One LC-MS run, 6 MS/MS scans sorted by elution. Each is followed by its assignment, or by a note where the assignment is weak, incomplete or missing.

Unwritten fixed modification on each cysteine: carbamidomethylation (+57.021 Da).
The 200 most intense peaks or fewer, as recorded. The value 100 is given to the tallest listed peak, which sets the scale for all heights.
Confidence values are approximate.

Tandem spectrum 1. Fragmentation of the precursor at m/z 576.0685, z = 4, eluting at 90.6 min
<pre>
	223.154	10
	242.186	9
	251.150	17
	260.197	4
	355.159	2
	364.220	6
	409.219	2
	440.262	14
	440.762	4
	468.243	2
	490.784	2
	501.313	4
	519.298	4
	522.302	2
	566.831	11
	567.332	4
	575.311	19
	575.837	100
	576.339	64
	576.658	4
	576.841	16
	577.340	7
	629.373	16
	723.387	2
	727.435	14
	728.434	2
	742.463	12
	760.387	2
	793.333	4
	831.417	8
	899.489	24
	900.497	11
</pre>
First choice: LKVYAGAAHPHTAQQPQELKI via the M+1 peak (prob. 0.60)
Ions assigned:
- 260.197: y2
- 727.435: y6
- 364.220: y6²⁺
- 242.186: b2
- 723.387: b14²⁺
- 355.159: internal PQE
- 468.243: internal PQEL
- 728.434: y6 13C

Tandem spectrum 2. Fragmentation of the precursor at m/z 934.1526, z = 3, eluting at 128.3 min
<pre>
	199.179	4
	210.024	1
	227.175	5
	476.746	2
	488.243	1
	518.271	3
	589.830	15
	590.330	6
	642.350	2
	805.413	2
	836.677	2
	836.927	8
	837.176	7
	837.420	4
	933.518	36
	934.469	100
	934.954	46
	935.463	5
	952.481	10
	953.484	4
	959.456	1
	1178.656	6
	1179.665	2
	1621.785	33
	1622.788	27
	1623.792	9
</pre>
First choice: M[+15.9949]HTYKKFLLAAAATLVMSANAMAAEK via the M+2 peak (prob. 0.60)
Ions assigned:
- 805.413: b6
- 952.481: b7
- 476.746: b7²⁺
- 1178.656: b9
- 589.830: b9²⁺
- 590.330: b9²⁺ 13C
- 953.484: b7 13C
- 1179.665: b9 13C

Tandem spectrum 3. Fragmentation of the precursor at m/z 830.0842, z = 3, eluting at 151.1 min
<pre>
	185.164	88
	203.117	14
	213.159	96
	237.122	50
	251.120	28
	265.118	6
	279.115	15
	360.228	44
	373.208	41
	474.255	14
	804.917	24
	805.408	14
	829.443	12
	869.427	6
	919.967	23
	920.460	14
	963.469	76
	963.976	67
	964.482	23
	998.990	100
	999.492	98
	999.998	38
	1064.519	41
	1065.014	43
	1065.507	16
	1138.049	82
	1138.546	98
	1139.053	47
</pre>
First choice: IVFMASTEGGVDIEKVAHETPEK via the M+1 peak (prob. 0.50); alternatively IVFMASTEGGVDIEKIAHDTPEK via the M+1 peak (prob. 0.40)
Ions assigned (best match):
- 373.208: y3
- 474.255: y4
- 804.917: y15²⁺
- 869.427: y16²⁺
- 919.967: y17²⁺
- 963.469: y18²⁺
- 998.990: y19²⁺
- 1064.519: y20²⁺
- 1138.049: y21²⁺
- 213.159: b2
- 360.228: b3
- 185.164: a2
- 251.120: internal FM-CO
- 279.115: internal FM
- 963.976: y18²⁺ 13C
- 964.482: y18²⁺ 13C2
- 999.492: y19²⁺ 13C
- 999.998: y19²⁺ 13C2
- 1065.014: y20²⁺ 13C
- 1065.507: y20²⁺ 13C2
- 1138.546: y21²⁺ 13C
- 1139.053: y21²⁺ 13C2

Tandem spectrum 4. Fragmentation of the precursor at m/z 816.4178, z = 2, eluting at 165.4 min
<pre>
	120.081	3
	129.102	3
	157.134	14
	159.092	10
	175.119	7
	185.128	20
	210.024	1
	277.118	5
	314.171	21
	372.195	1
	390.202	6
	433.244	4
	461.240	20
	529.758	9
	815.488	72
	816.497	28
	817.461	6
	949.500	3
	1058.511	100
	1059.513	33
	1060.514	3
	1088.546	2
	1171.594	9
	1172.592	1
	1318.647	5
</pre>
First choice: AIEFLPTEEQLADR (prob. 0.85)
Mods: none
Ions assigned:
- 175.119: y1
- 1058.511: y9
- 529.758: y9²⁺
- 1171.594: y10
- 185.128: b2
- 314.171: b3
- 461.240: b4
- 157.134: a2
- 433.244: a4
- 277.118: internal EF
- 390.202: internal IEF
- 120.081: F immonium
- 1059.513: y9 13C
- 1060.514: y9 13C2
- 1172.592: y10 13C

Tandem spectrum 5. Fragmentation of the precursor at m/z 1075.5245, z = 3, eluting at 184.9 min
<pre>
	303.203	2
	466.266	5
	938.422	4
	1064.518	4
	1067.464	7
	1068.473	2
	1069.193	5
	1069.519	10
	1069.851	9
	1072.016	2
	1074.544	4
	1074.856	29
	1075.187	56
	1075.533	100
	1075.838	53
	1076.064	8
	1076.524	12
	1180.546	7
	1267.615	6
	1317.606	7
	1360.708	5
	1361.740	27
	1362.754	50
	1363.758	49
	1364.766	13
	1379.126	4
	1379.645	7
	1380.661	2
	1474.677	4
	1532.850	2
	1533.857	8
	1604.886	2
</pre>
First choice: FKGTAGQ[+0.9840]SFGVWNAGGLNLHLEGDANDYVGK via the M+1 peak (prob. 0.40); alternatively FKGTAGQSFGVWNAGGLNLHLEGDANDYVGK via the M+2 peak (prob. 0.30); alternatively FKGTAGQSFGVWN[+0.9840]AGGLNLHLEGDANDYVGK via the M+1 peak (prob. 0.10); alternatively FKGTAGQSFGVWNAGGLN[+0.9840]LHLEGDANDYVGK via the M+1 peak (prob. 0.05)
Protein: Glutamate synthase [NADPH] large chain (gltB, Q88CV4)
Ions assigned (best match):
- 303.203: y3
- 466.266: y4
- 938.422: y9
- 1067.464: y10
- 1180.546: y11
- 1317.606: y12
- 1072.016: y20²⁺
- 1267.615: b12
- 1379.645: b27²⁺
- 1069.193: p-H2O³⁺
- 1075.187: p³⁺
- 1068.473: y10 13C
- 1069.519: p-H2O³⁺ 13C
- 1069.851: p-H2O³⁺ 13C2

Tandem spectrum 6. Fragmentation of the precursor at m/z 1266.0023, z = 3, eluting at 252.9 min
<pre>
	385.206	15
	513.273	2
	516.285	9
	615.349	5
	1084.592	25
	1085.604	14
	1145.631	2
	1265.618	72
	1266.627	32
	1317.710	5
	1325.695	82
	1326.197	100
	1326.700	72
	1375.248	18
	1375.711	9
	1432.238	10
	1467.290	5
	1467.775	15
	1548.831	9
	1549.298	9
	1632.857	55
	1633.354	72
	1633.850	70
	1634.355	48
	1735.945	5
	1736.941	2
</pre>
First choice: TTSLQPAYALVPGANLEAYVHTVNSIPLLTVEQER via the M+1 peak (prob. 0.60)
Ions assigned:
- 1084.592: y9
- 1735.945: y15
- 1325.695: y24²⁺
- 1375.248: y25²⁺
- 1467.290: y27²⁺
- 1548.831: y28²⁺
- 1632.857: y30²⁺
- 1145.631: b11
- 385.206: b4-H2O
- 513.273: b5-H2O
- 1467.775: b15-NH3
- 516.285: internal PAYAL
- 615.349: internal PAYALV
- 1085.604: y9 13C
- 1326.197: y24²⁺ 13C
- 1326.700: y24²⁺ 13C2
- 1633.354: y30²⁺ 13C
- 1633.850: y30²⁺ 13C2
- 1634.355: y30²⁺ 13C3
- 1736.941: y15 13C

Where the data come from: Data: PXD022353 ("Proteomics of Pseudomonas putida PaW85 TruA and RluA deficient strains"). Organism(s): Pseudomonas putida KT2440. Recorded for this sample: strain: PaW85 (KT2440 isogenic); material: whole cells; genotype: rluA deletion; medium: M9 glucose + casamino acids; time: mid-log phase. Peptides were generated by digestion with trypsin. Instrument for these spectra: LTQ Orbitrap XL.